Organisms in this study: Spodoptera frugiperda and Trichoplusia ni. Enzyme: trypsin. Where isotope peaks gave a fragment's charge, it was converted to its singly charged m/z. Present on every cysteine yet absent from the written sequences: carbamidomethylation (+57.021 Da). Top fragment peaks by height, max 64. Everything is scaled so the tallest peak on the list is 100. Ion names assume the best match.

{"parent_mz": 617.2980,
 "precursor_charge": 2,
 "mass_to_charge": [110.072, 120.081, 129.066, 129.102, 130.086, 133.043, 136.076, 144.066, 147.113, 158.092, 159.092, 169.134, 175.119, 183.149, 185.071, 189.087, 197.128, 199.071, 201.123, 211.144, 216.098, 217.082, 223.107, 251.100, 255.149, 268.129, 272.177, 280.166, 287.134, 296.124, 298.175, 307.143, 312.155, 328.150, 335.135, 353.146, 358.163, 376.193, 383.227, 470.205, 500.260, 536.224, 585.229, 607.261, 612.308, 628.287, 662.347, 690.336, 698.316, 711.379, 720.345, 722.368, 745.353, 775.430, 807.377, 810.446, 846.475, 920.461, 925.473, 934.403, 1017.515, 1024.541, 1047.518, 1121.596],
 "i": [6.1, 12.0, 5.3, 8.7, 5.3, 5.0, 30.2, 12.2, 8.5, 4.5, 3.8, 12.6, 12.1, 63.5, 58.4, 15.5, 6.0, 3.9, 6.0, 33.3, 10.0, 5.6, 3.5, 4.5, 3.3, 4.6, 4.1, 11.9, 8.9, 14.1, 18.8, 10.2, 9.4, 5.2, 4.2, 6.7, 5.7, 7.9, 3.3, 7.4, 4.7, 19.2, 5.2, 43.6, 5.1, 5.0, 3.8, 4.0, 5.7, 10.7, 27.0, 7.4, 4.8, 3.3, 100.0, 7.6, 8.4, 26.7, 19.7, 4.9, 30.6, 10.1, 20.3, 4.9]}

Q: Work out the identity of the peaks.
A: 133.043 -> imm(C(cam)); 158.092 -> y1-NH3; 175.119 -> y1; 189.087 -> a2; 199.071 -> b2-H2O; 217.082 -> b2; 280.166 -> internal-PLS-H2O; 296.124 -> b3-H2O; 298.175 -> internal-PLS; 376.193 -> y4; 500.260 -> y10-H2O 2+; 536.224 -> y5; 607.261 -> y6; 720.345 -> y7; 807.377 -> y8; 920.461 -> y9; 1017.515 -> y10

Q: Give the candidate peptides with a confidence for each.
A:
  DTPLSLACSGGR, probability 99%

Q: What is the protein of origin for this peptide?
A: Ankyrin repeat domain-containing protein 17 isoform X1 (LOC118270146, A0A9R0ECA8, Spodoptera frugiperda), residues 1307 to 1318 (other genes whose proteins hold it: 2).

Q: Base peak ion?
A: m/z 807.377: y8, the last 8 residues (SLACSGGR), charge 1+.